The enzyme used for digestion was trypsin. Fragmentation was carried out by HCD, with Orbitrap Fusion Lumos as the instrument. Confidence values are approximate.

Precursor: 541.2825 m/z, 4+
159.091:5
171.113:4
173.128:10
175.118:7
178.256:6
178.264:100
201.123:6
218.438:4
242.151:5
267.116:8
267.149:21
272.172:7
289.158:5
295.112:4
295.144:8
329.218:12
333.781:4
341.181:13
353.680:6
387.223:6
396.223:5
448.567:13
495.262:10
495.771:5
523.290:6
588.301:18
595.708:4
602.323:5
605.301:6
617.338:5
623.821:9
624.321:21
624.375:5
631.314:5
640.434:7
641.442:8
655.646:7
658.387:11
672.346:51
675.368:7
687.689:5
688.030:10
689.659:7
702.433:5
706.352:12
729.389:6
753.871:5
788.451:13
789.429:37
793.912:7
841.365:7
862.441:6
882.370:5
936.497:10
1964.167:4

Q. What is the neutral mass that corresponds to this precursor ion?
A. Computed: 2161.101 Da. Method: (m/z − 1.00728) × 4.

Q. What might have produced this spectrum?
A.
  TPLQHELPAWSERPPTFR (prob. 0.99)

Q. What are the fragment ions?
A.
mz,ion
175.118,y1 +R
617.338,y5
387.223,y6^2 +R
495.262,y8^2 +SE
588.301,y9^2 +W
623.821,y10^2 +A
672.346,y11^2 +P
448.567,y11^3
687.689,y17^3
289.158,b5^2
706.352,b6 +E
353.680,b6^2
171.113,a2
605.301,int(PLQHE)
159.091,imm(W)

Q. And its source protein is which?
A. 5'-nucleotidase domain containing 3 (NT5DC3, A0A096MU00, Papio anubis), residues 519 to 536.